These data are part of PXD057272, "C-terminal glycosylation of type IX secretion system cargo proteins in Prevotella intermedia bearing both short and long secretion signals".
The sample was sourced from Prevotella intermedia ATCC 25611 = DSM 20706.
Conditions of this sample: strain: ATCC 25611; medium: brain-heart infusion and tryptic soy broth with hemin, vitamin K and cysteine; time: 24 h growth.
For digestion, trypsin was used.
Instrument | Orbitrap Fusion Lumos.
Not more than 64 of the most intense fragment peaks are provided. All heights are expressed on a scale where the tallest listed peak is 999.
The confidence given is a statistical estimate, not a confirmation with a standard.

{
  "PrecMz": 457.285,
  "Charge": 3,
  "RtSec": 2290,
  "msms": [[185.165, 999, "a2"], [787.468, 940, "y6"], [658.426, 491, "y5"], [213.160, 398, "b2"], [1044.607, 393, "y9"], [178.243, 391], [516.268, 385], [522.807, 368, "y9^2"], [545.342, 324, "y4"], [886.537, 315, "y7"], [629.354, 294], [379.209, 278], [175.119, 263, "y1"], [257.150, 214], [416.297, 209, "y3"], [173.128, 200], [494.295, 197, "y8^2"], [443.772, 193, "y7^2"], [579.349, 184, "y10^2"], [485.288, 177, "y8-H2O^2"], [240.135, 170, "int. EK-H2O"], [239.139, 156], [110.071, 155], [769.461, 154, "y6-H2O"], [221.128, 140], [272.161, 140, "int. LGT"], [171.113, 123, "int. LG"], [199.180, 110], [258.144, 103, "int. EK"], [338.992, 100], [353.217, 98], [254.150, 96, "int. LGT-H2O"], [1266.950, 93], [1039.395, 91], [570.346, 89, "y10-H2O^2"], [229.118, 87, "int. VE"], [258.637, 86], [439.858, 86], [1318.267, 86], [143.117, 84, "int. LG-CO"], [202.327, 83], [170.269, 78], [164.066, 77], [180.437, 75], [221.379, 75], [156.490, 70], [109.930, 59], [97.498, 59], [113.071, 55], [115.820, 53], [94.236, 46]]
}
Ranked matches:
1. IVLGTVEIEKLR [99%]
Formula: C62H112N16O18; Theoretical neutral mass: 1368.8341 Da; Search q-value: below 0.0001; Neutral mass: 1368.833 Da